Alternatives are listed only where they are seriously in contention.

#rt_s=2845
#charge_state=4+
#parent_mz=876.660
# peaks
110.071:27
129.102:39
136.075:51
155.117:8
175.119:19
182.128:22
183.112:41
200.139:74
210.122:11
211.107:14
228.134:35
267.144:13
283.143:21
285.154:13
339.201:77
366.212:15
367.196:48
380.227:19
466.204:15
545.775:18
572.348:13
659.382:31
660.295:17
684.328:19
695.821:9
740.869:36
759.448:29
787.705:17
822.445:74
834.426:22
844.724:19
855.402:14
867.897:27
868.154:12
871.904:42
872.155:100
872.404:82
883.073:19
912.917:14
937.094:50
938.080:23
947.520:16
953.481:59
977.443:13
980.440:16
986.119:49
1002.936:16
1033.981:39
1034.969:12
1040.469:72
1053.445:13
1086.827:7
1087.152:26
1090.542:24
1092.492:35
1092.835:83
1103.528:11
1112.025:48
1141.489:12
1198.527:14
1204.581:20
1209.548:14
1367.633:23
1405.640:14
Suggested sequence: QVGVYFYDNGHGVLEDNDIYNHMYSGVQIR at M+1 - medium, 75%; or QVGVYFYDN[Deamidated]GHGVLEDNDIYNHMYSGVQIR - very low, 15%
Either deamidation, or the instrument picked a heavier isotope.
Protein: F-box only protein 11 (FBXO11, Q86XK2)
Location: 640-669
Taxon: Homo sapiens
Ions assigned for the leading candidate:
* 175.119 = y1
* 572.348 = y5
* 659.382 = y6
* 822.445 = y7
* 953.481 = y8
* 1090.542 = y9
* 545.775 = y9²⁺
* 1204.581 = y10
* 1367.633 = y11
* 684.328 = y11²⁺
* 740.869 = y12²⁺
* 855.402 = y14²⁺
* 912.917 = y15²⁺
* 977.443 = y16²⁺
* 1033.981 = y17²⁺
* 1112.025 = y19²⁺
* 937.094 = y24³⁺
* 986.119 = y25³⁺
* 1040.469 = y26³⁺
* 1092.492 = y28³⁺
* 228.134 = b2
* 285.154 = b3
* 210.122 = b2-H2O
* 211.107 = b2-NH3
* 267.144 = b3-H2O
* 366.212 = b4-H2O
* 367.196 = b4-NH3
* 660.295 = b12-H2O²⁺
* 1002.936 = b18-H2O²⁺
* 1198.527 = b21-NH3²⁺
* 200.139 = a2
* 871.904 = prec-H2O⁴⁺
* 872.155 = prec-NH3⁴⁺
* 110.071 = imm. H
* 136.075 = imm. Y
* 872.404 = prec-NH3⁴⁺ iso1
* 1092.835 = y28³⁺ iso1

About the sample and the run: Sample organism: Homo sapiens. The proteins had been digested by trypsin. The fragments were produced by HCD.